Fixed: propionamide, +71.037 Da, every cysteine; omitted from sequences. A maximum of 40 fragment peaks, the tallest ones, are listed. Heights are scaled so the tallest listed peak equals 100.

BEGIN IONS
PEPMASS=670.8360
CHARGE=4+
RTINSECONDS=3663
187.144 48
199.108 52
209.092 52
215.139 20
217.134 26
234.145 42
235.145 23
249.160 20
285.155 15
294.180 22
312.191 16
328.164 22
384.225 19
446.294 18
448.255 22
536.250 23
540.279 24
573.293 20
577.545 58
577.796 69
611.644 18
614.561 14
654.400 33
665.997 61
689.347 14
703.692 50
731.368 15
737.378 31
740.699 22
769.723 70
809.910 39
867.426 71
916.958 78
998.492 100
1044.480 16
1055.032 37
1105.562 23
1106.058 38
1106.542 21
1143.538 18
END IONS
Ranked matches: {"EPFPTIYVDSQKENERWDVISK": "90%"}
Elemental formula: C121H182N30O39
Bond coverage: 9 of 21
Measured neutral mass: 2679.315 Da
Marked peaks: y16(2+) (998.492); y15(2+) (916.958); y14(2+) (867.426); y19(3+) (769.723); y19(4+) 13C (577.796); y16(3+) (665.997); y19(4+) (577.545); b2-H2O (209.092); a2 (199.108); y17(3+) (703.692); y2 (234.145); y13(2+) (809.910); y18(2+) 13C (1106.058); y17(2+) (1055.032); y18(3+) (737.378); y13(3+) (540.279); y18(2+) (1105.562); int PTI-H2O (294.180); y4-NH3(2+) (215.139); y4 (446.294); y15(3+) (611.644); int PTI (312.191); int PTIYVD (689.347)

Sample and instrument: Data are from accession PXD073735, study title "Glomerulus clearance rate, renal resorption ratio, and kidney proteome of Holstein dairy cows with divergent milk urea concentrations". The sample analysed here came from Bos taurus. Experimental condition: strain: German Holstein; material: kidney cortex and medulla; medium: total mixed ration, 15% crude protein. The peptides come from proteins digested with trypsin. The spectra were recorded on Q Exactive HF.